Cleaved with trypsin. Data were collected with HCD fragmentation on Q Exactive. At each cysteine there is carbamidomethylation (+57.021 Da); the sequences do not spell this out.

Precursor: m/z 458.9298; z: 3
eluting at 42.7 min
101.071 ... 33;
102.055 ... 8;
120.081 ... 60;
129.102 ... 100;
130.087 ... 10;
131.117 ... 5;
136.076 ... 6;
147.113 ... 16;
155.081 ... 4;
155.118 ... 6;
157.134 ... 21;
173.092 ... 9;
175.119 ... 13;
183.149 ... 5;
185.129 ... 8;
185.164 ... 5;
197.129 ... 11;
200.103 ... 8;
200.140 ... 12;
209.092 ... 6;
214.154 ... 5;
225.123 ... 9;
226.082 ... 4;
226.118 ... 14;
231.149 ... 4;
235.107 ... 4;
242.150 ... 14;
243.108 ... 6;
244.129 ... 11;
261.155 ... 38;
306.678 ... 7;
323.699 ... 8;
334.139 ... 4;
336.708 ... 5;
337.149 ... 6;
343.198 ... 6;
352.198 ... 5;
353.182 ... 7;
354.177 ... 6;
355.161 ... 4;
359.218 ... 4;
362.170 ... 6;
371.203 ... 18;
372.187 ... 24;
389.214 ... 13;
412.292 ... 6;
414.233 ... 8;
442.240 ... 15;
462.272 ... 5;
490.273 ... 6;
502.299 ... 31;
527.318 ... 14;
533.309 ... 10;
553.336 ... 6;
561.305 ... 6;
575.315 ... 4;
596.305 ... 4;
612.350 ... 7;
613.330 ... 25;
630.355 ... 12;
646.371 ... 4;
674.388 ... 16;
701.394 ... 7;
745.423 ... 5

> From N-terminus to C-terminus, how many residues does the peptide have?
12 residues long.

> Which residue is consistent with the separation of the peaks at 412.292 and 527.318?
That is a gap of 115.026, so it matches aspartate (D) (residue mass 115.027).

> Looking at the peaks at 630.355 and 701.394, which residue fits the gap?
The gap is 71.039, which matches alanine (A), residue mass 71.037.

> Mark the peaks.
147.113 -> y1 +K, 261.155 -> y2 +N, 389.214 -> y3 +Q, 502.299 -> y4 +L, 630.355 -> y5 +Q, 701.394 -> y6 +A, 185.129 -> b2 +LA, 412.292 -> b4 +KV, 527.318 -> b5 +D, 674.388 -> b6 +F, 745.423 -> b7 +A, 129.102 -> y1-H2O, 130.087 -> y1-NH3, 244.129 -> y2-NH3, 371.203 -> y3-H2O, 372.187 -> y3-NH3, 613.330 -> y5-NH3, 157.134 -> a2, 200.103 -> internal AQ, 200.140 -> internal AK, 214.154 -> internal QL-CO, 242.150 -> internal QL, 243.108 -> internal QN, 334.139 -> internal DFA, 343.198 -> internal KVD, 362.170 -> internal VDF, 414.233 -> internal AKVD, 101.071 -> immonium Q, 120.081 -> immonium F

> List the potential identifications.
1. LAKVDFAQLQNK 0.99